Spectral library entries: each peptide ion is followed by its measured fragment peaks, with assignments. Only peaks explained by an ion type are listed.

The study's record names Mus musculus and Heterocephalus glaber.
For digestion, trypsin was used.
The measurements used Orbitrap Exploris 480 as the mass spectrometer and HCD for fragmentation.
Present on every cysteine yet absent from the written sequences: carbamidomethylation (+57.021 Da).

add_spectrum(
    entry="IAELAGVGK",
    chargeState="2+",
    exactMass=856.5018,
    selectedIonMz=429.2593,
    mz_values=np.array([744.427,673.389,157.134,185.128,431.261,360.225,204.134,544.345,314.171,655.384,303.204,129.103,296.162,371.192,201.087,341.217,147.113,173.093,228.136,726.412]),
    intensity_values=np.array([999,664,493,469,439,379,344,342,258,156,104,103,91,89,78,73,60,59,44,42]),
    assignment=["y(8)+","y(7)+","a(2)+","b(2)+","y(5)+","y(4)+","y(2)+","y(6)+","b(3)+","y(7)-H2O+","y(3)+","y(1)-H2O+","b(3)-H2O+","int. ELAG","int. AE","int. LAGV","y(1)+","int. AE-CO","int. AGV","y(8)-H2O+"]
)
Certainty: 0.99

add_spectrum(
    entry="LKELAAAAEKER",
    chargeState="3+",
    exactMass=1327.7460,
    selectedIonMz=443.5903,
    mz_values=np.array([845.459,632.339,703.377,774.413,561.297,400.223,608.345,423.226,479.771,175.119,387.706,535.283,432.258,544.292,405.893]),
    intensity_values=np.array([999,882,720,645,499,475,474,448,427,407,402,392,326,282,274]),
    assignment=["y(8)+","y(5)+","y(6)+","y(7)+","y(4)+","int. AAEK","y(11)++","y(8)++","y(9)++","y(1)+","y(7)++","y(10)-H2O++","y(3)+","y(10)++","y(11)+++"]
)
Certainty: 0.99

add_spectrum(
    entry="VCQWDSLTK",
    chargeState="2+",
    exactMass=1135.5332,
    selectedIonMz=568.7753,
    mz_values=np.array([749.383,877.440,860.416,448.276,563.303,260.107,1037.468,248.161,289.097,232.112,519.240,129.102,510.728,147.113,859.425,133.044,510.239,731.364,130.087,389.147,388.169,361.244,159.092]),
    intensity_values=np.array([999,684,647,486,457,428,399,392,335,306,304,290,260,260,255,189,128,120,107,100,79,70,53]),
    assignment=["y(6)+","y(7)+","y(7)-NH3+","y(4)+","y(5)+","b(2)+","y(8)+","y(2)+","int. CQ","a(2)+","y(8)++","y(1)-H2O+","y(8)-NH3++","y(1)+","y(7)-H2O+","immonium C(cam)","y(8)-H2O++","y(6)-H2O+","y(1)-NH3+","int. WDS","b(3)+","y(3)+","immonium W"]
)
Certainty: 0.99

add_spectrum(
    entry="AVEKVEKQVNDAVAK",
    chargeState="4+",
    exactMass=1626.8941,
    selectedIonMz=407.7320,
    mz_values=np.array([143.118,129.102,218.150,147.113,171.114,317.219,130.086,617.328,716.390,201.124,503.283,388.255,600.832,844.456,664.877,486.778,620.839,200.140,357.215,486.262,612.319,470.273,339.204,519.961,443.590,519.626]),
    intensity_values=np.array([999,868,419,323,321,238,215,199,182,179,174,173,138,110,104,103,100,100,86,84,82,71,70,67,60,55]),
    assignment=["a(2)+","y(1)-H2O+","y(2)+","y(1)+","b(2)+","y(3)+","y(1)-NH3+","y(6)+","y(7)+","y(2)-NH3+","y(5)+","y(4)+","y(11)++","y(8)+","y(12)++","y(9)++","b(11)++","y(2)-H2O+","int. VEK","y(5)-NH3+","b(11)-NH3++","int. KQVN","int. VEK-H2O","y(14)+++ isotope","y(12)+++","y(14)+++"]
)
Certainty: 0.99

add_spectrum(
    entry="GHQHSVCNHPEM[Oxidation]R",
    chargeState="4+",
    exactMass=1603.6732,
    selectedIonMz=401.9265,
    mz_values=np.array([110.071,484.253,242.630,274.628,195.088,548.249,258.157,387.199,460.203,323.147,621.311,274.123,167.094,920.375,529.224,451.202]),
    intensity_values=np.array([999,865,467,376,359,351,215,179,129,127,123,107,104,103,99,88]),
    assignment=["immonium H","y(4)-CH4SO+","y(4)-CH4SO++","y(4)++","b(2)+","y(4)+","y(2)-CH4SO+","y(3)-CH4SO+","b(4)+","b(3)+","y(5)-CH4SO+","b(5)++","a(2)+","b(8)+","b(9)++","y(3)+"]
)
Certainty: 0.99